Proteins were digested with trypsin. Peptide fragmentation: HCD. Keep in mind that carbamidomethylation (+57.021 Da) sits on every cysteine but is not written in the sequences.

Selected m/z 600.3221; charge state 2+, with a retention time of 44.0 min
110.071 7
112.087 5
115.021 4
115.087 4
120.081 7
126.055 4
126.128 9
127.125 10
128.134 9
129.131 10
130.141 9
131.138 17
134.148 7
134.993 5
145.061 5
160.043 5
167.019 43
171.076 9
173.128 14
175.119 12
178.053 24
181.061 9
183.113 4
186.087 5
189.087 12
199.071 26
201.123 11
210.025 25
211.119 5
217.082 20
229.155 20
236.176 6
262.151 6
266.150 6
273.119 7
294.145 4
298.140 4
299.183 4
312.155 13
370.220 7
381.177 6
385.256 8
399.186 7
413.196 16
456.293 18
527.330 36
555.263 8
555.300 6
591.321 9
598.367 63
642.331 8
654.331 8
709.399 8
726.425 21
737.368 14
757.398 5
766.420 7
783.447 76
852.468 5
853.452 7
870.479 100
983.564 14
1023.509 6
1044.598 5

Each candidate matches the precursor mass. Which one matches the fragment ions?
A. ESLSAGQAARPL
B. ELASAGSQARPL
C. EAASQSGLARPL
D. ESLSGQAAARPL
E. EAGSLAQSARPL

D

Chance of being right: 99%
Peak annotations: 229.16 is y2 +PL, 385.26 is y3 +R, 456.29 is y4 +A, 527.33 is y5 +A, 598.37 is y6 +A, 726.43 is y7 +Q, 783.45 is y8 +G, 870.48 is y9 +S, 983.56 is y10 +L, 217.08 is b2 +ES, 709.40 is y7-NH3, 766.42 is y8-NH3, 852.47 is y9-H2O, 853.45 is y9-NH3, 199.07 is b2-H2O, 312.16 is b3-H2O, 399.19 is b4-H2O, 189.09 is a2, 591.32 is precursor-H2O²⁺, 145.06 is internal-SG, 173.13 is internal-SL-CO, 183.11 is internal-SL-H2O, 186.09 is internal-GQ, 201.12 is internal-SL, 273.12 is internal-SGQ, 299.18 is internal-AAR, 370.22 is internal-AAAR, 112.09 is immonium R-NH3